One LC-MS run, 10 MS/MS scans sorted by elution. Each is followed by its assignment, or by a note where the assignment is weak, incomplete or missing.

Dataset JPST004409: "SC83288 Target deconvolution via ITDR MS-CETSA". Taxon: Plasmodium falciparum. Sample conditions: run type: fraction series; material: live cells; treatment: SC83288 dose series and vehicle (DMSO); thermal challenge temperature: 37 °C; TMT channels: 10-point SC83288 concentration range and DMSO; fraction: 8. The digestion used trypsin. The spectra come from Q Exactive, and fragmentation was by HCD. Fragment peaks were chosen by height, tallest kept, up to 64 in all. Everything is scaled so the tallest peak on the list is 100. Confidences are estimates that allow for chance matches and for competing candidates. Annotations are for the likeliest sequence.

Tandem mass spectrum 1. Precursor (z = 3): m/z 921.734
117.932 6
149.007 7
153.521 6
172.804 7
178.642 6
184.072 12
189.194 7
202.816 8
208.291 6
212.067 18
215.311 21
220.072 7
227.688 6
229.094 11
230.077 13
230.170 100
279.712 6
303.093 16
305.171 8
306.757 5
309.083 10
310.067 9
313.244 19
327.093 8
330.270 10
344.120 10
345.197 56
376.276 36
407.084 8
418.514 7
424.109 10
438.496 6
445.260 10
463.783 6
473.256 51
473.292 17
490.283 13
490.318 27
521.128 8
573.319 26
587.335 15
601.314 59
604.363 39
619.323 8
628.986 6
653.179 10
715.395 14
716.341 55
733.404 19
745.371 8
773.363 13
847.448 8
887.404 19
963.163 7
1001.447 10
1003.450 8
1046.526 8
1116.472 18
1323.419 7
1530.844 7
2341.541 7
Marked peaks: 376.276 y(1), 490.318 y(2), 604.363 y(3), 733.404 y(4), 847.448 y(5), 345.197 b(1), 473.256 b(2), 601.314 b(3), 716.341 b(4), 773.363 b(5), 887.404 b(6), 1001.447 b(7), 1116.472 b(8), 473.292 y(2)-17, 587.335 y(3)-17, 715.395 y(4)-18, 445.260 a(2), 573.319 a(3), 745.371 a(5), 229.094 int. NN, 230.077 int. ND, 344.120 int. NND, 230.170 cleaved tag
Best candidate: [+229.1629]-DQQN[+0.9840]GNNDNNDNNDNNENNK[+229.1629]
P(correct): 99%
PTMs: a TMT 6/10/11-plex tag on the N-terminus, deamidation on N4 and a TMT 6/10/11-plex tag on K20 | Matched intensity: 66% | Organism: Plasmodium falciparum

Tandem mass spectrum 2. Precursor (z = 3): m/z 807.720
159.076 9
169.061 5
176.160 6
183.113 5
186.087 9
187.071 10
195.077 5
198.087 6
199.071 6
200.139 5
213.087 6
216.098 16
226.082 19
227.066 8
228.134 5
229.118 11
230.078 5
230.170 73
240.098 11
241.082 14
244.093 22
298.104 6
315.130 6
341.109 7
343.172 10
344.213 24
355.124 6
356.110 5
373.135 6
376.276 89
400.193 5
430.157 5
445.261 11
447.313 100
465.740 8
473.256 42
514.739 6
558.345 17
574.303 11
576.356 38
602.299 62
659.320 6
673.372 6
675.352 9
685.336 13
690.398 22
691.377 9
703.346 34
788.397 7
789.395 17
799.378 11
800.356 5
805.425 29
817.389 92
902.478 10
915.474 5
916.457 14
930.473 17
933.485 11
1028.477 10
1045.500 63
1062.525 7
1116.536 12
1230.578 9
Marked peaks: 376.276 y(1), 447.313 y(2), 576.356 y(3), 690.398 y(4), 805.425 y(5), 933.485 y(6), 1062.525 y(7), 344.213 b(1), 473.256 b(2), 602.299 b(3), 703.346 b(4), 817.389 b(5), 930.473 b(6), 1045.500 b(7), 1116.536 b(8), 1230.578 b(9), 558.345 y(3)-18, 673.372 y(4)-17, 788.397 y(5)-17, 915.474 y(6)-18, 916.457 y(6)-17, 685.336 b(4)-18, 799.378 b(5)-18, 800.356 b(5)-17, 1028.477 b(7)-17, 445.261 a(2), 574.303 a(3), 675.352 a(4), 789.395 a(5), 902.478 a(6), 159.076 int. DA-28, 186.087 int. AN, 187.071 int. DA, 198.087 int. TN-18, 200.139 int. NL-28, 216.098 int. TN, 226.082 int. NE-18, 228.134 int. NL, 229.118 int. LD, 230.078 int. N[+0.9840]N, 244.093 int. NE, 315.130 int. ANE, 355.124 int. NEE-18, 373.135 int. NEE, 430.157 int. DANE, 230.170 cleaved tag
Best candidate: [+229.1629]-NEETNLDANEEQN[+0.9840]NEAK[+229.1629]
P(correct): 70%
Runners-up: [+229.1629]-NEETNLDANEEQNN[+0.9840]EAK[+229.1629] (prob. 25%)
These differ only in where the modification sits.
Organism: Plasmodium falciparum

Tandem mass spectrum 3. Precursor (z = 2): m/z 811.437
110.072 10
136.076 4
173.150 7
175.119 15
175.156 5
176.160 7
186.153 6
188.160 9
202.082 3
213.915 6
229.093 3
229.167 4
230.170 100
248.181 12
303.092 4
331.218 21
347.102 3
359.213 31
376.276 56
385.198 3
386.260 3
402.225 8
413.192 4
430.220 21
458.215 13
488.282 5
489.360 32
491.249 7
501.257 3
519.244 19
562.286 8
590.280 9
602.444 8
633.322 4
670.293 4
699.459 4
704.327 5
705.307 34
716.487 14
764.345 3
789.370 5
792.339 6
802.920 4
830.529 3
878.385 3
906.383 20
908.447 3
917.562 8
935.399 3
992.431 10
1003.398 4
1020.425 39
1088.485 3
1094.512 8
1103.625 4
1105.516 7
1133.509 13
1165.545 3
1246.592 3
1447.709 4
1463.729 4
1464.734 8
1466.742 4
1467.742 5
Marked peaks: 376.276 y(1), 489.360 y(2), 602.444 y(3), 716.487 y(4), 830.529 y(5), 917.562 y(6), 1103.625 y(8), 359.213 b(1), 519.244 b(2), 590.280 b(3), 705.307 b(4), 792.339 b(5), 906.383 b(6), 1020.425 b(7), 1133.509 b(8), 1246.592 b(9), 699.459 y(4)-17, 1003.398 b(7)-17, 331.218 a(1), 491.249 a(2), 562.286 a(3), 764.345 a(5), 878.385 a(6), 992.431 a(7), 1105.516 a(8), 802.920 p-17^2, 202.082 int. SN, 229.093 int. NN, 347.102 int. C[+57.0215]AN[+0.9840], 230.170 cleaved tag
Best candidate: [+229.1629]-EC[+57.0215]AN[+0.9840]SNNILK[+229.1629]
P(correct): 99%
PTMs: a TMT 6/10/11-plex tag on the N-terminus, carbamidomethylation on C2, deamidation on N4 and a TMT 6/10/11-plex tag on K10 | Matched intensity: 70% | Organism: Plasmodium falciparum

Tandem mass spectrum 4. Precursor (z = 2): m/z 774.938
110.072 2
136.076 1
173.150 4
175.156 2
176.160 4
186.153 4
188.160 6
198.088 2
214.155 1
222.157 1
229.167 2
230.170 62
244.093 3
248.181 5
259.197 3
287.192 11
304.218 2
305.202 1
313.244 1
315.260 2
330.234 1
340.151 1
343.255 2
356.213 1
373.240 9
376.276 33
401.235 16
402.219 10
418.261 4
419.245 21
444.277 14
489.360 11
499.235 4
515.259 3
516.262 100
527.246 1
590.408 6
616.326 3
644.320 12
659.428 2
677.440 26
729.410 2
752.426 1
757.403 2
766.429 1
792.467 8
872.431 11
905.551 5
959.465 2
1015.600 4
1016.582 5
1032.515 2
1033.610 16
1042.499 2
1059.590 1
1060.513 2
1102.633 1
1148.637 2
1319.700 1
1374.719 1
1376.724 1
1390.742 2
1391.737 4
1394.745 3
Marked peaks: 376.276 y(1), 489.360 y(2), 590.408 y(3), 677.440 y(4), 792.467 y(5), 905.551 y(6), 1033.610 y(7), 1148.637 y(8), 287.192 b(1), 401.235 b(2), 516.262 b(3), 644.320 b(4), 757.403 b(5), 872.431 b(6), 959.465 b(7), 1060.513 b(8), 659.428 y(4)-18, 444.277 y(6)-18^2, 1015.600 y(7)-18, 1016.582 y(7)-17, 499.235 b(3)-17, 1042.499 b(8)-18, 259.197 a(1), 373.240 a(2), 616.326 a(4), 729.410 a(5), 1032.515 a(8), 766.429 p-17^2, 244.093 int. N[+0.9840]Q, 230.170 cleaved tag
Best candidate: [+229.1629]-GNN[+0.9840]QIDSTLK[+229.1629]
P(correct): 99%
PTMs: a TMT 6/10/11-plex tag on the N-terminus, deamidation on N3 and a TMT 6/10/11-plex tag on K10 | Matched intensity: 79%

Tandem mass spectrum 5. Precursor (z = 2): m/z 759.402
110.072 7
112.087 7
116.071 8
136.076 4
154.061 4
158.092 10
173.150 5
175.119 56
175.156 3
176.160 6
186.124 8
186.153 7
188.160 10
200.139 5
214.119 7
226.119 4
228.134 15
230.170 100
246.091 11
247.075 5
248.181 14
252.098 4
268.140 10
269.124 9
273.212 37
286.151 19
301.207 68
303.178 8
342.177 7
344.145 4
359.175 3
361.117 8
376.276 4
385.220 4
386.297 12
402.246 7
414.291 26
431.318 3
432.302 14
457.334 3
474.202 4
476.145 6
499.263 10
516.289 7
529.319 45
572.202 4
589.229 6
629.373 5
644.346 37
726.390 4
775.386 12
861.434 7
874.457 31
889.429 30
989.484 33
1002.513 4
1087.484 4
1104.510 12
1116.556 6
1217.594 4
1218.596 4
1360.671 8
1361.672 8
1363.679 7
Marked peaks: 175.119 y(1), 303.178 y(2), 402.246 y(3), 516.289 y(4), 629.373 y(5), 874.457 y(7), 989.484 y(8), 1104.510 y(9), 1217.594 y(10), 301.207 b(1), 414.291 b(2), 529.319 b(3), 644.346 b(4), 775.386 b(5), 889.429 b(6), 1002.513 b(7), 1116.556 b(8), 158.092 y(1)-17, 286.151 y(2)-17, 385.220 y(3)-17, 499.263 y(4)-17, 726.390 y(6)-17, 1087.484 y(9)-17, 273.212 a(1), 386.297 a(2), 861.434 a(6), 186.124 int. NV-28, 200.139 int. NI-28, 214.119 int. NV, 228.134 int. NI, 246.091 int. MN, 247.075 int. DM, 342.177 int. NIN, 344.145 int. LN[+0.9840]D, 359.175 int. MNI, 361.117 int. DMN, 474.202 int. DMNI, 476.145 int. N[+0.9840]DMN, 112.087 imm R-17, 230.170 cleaved tag, 1218.596 y(10) isotope
Best candidate: [+229.1629]-ALN[+0.9840]DMNINVQR
P(correct): 99%
PTMs: a TMT 6/10/11-plex tag on the N-terminus and deamidation on N3 | Matched intensity: 82% | Organism: Plasmodium falciparum

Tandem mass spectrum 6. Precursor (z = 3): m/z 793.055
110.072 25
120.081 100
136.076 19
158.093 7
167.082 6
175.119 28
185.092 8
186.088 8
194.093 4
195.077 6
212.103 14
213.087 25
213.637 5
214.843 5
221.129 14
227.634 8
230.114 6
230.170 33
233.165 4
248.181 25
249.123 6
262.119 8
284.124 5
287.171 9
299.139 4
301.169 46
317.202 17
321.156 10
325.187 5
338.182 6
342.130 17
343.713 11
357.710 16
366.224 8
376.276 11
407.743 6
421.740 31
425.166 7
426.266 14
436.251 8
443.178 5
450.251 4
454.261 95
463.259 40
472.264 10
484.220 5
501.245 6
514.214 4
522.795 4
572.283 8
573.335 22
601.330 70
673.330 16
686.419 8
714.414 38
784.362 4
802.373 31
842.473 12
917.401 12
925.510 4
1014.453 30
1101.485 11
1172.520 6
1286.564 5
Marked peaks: 175.119 y(1), 338.182 y(2), 501.245 y(3), 572.283 y(4), 673.330 y(5), 802.373 y(6), 917.401 y(7), 1014.453 y(8), 1101.485 y(9), 1172.520 y(10), 1286.564 y(11), 317.202 b(1), 454.261 b(2), 227.634 b(2)^2, 601.330 b(3), 301.169 b(3)^2, 714.414 b(4), 357.710 b(4)^2, 842.473 b(5), 421.740 b(5)^2, 472.264 b(6)^2, 158.093 y(1)-17, 321.156 y(2)-17, 484.220 y(3)-17, 784.362 y(6)-18, 436.251 b(2)-18, 925.510 b(6)-18, 463.259 b(6)-18^2, 426.266 a(2), 573.335 a(3), 686.419 a(4), 167.082 int. SP-18, 185.092 int. SP, 186.088 int. NA, 212.103 int. QT-18, 213.087 int. PD, 221.129 int. TF-28, 230.114 int. QT, 249.123 int. TF, 262.119 int. FN, 342.130 int. PDE, 443.178 int. PDET, 514.214 int. PDETA, 110.072 imm H, 120.081 imm F, 136.076 imm Y, 230.170 cleaved tag
Best candidate: [+229.1629]-SHFLQTFNASPDETAYYR picked at isotope +1
P(correct): 99%
PTMs: a TMT 6/10/11-plex tag on the N-terminus | Matched intensity: 88% | Organism: Plasmodium falciparum

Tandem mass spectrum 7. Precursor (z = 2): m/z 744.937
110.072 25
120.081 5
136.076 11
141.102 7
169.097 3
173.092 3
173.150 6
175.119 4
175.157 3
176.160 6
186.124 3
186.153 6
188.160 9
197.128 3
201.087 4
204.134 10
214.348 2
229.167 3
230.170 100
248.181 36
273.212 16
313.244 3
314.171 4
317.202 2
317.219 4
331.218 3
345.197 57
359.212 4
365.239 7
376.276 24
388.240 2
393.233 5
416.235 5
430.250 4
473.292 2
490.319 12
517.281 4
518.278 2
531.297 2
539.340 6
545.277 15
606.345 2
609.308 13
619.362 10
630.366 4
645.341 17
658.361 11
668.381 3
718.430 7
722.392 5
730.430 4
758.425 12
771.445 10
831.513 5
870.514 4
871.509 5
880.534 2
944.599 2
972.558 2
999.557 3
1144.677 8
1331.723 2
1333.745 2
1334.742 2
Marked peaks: 376.276 y(1), 490.319 y(2), 619.362 y(3), 718.430 y(4), 831.513 y(5), 944.599 y(6), 1144.677 y(8), 345.197 b(1), 416.235 b(2), 545.277 b(3), 658.361 b(4), 771.445 b(5), 870.514 b(6), 999.557 b(7), 473.292 y(2)-17, 317.202 a(1), 388.240 a(2), 517.281 a(3), 630.366 a(4), 314.171 int. AEI, 230.170 cleaved tag
Best candidate: [+229.1629]-N[+0.9840]AEILVENK[+229.1629]
P(correct): 99%
PTMs: a TMT 6/10/11-plex tag on the N-terminus, deamidation on N1 and a TMT 6/10/11-plex tag on K9 | Matched intensity: 51% | Organism: Plasmodium falciparum

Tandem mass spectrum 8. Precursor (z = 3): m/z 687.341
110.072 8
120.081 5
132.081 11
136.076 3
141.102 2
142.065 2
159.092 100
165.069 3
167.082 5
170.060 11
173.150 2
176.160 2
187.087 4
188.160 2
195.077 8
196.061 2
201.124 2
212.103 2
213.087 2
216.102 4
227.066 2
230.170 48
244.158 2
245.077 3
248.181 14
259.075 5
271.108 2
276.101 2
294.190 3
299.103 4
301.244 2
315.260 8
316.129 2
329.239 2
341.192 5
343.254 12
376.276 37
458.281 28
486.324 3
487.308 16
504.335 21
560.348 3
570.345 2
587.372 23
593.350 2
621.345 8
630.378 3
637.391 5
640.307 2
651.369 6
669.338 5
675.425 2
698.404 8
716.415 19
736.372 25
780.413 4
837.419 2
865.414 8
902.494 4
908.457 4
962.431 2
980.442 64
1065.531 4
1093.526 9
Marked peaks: 376.276 y(1), 504.335 y(2), 651.369 y(3), 780.413 y(4), 343.254 b(1), 458.281 b(2), 621.345 b(3), 736.372 b(4), 865.414 b(5), 980.442 b(6), 1093.526 b(7), 486.324 y(2)-18, 487.308 y(2)-17, 244.158 y(2)-17^2, 587.372 y(3)-64, 716.415 y(4)-64, 902.494 y(5)-64, 962.431 b(6)-18, 315.260 a(1), 593.350 a(3), 837.419 a(5), 1065.531 a(7), 227.066 int. DE-18, 245.077 int. DE, 276.101 int. M[+15.9949]Q, 316.129 int. WE, 136.076 imm Y, 159.092 imm W, 230.170 cleaved tag
Best candidate: [+229.1629]-IDYDEDLWEM[+15.9949]QK[+229.1629] picked at isotope +1
P(correct): 99%
PTMs: a TMT 6/10/11-plex tag on the N-terminus, oxidation on M10 and a TMT 6/10/11-plex tag on K12 | Matched intensity: 76% | Organism: Plasmodium falciparum

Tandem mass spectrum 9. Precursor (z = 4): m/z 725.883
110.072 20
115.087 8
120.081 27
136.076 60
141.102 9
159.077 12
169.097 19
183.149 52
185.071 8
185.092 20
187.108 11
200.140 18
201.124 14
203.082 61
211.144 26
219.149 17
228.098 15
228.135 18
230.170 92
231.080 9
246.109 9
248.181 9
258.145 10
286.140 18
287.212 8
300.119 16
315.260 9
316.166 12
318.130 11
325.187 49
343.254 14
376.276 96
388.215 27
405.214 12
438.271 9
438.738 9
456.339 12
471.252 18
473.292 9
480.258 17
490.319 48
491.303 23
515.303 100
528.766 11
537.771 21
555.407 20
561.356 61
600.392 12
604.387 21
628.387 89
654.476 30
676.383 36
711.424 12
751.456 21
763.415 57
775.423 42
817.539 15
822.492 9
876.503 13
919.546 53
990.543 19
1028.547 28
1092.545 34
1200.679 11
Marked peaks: 376.276 y(1), 490.319 y(2), 561.356 y(3), 676.383 y(4), 763.415 y(5), 876.503 y(6), 990.543 y(7), 1200.679 y(9), 343.254 b(1), 515.303 b(3), 628.387 b(4), 775.423 b(5), 1092.545 b(8), 473.292 y(2)-17, 711.424 b(5)-64, 1028.547 b(8)-64, 315.260 a(1), 600.392 a(4), 159.077 int. TG, 183.149 int. PI-28, 200.140 int. IN-28, 201.124 int. VT, 211.144 int. PI, 228.098 int. TGS-18, 228.135 int. IN, 246.109 int. TGS, 258.145 int. VTG, 286.140 int. GDI, 300.119 int. TTD-18, 318.130 int. TTD, 325.187 int. PIN, 438.271 int. PINL, 136.076 imm Y, 230.170 cleaved tag
Best candidate: [+229.1629]-IGDIM[+15.9949]TTDVVTGSYPINLSDANK[+229.1629] picked at isotope +2
P(correct): 80%
Runners-up: [+229.1629]-IGDIM[+15.9949]TTDVVTGSYPIN[+0.9840]LSDANK[+229.1629] picked at isotope +1 (prob. 10%)
A deamidated peptide is hard to tell from a heavier isotope of the unmodified one.
Organism: Plasmodium falciparum

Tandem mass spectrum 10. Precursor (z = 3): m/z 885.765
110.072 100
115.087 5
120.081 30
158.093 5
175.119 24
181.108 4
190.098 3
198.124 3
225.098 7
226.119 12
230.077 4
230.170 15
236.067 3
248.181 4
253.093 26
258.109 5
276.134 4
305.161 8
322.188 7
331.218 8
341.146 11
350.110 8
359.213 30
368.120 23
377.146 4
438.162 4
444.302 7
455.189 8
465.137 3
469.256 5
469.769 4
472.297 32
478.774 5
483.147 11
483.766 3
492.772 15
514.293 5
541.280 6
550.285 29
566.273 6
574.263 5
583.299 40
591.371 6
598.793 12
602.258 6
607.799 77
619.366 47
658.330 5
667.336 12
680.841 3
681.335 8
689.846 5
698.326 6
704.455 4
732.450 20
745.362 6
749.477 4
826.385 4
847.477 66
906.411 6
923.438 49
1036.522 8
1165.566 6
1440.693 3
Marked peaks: 175.119 y(1), 322.188 y(2), 469.256 y(3), 583.299 y(4), 698.326 y(5), 826.385 y(6), 923.438 y(7), 1036.522 y(8), 1165.566 y(9), 1440.693 y(11), 359.213 b(1), 472.297 b(2), 619.366 b(3), 732.450 b(4), 847.477 b(5), 492.772 b(6)^2, 550.285 b(7)^2, 607.799 b(8)^2, 681.335 b(9)^2, 745.362 b(10)^2, 158.093 y(1)-17, 305.161 y(2)-17, 566.273 y(4)-17, 906.411 y(7)-17, 483.766 b(6)-18^2, 541.280 b(7)-18^2, 598.793 b(8)-18^2, 331.218 a(1), 444.302 a(2), 591.371 a(3), 704.455 a(4), 198.124 int. PQ-28, 225.098 int. DH-28, 226.119 int. PQ, 230.077 int. DN, 253.093 int. DH, 258.109 int. QE, 276.134 int. FQ, 341.146 int. PQD, 368.120 int. DHD, 377.146 int. DNF, 455.189 int. PQDN, 483.147 int. DHDD, 602.258 int. PQDNF, 110.072 imm H, 120.081 imm F, 230.170 cleaved tag
Best candidate: [+229.1629]-EIFIDHDDFQEIPQDNFFR picked at isotope +1
P(correct): 99%
PTMs: a TMT 6/10/11-plex tag on the N-terminus | Matched intensity: 91% | Organism: Plasmodium falciparum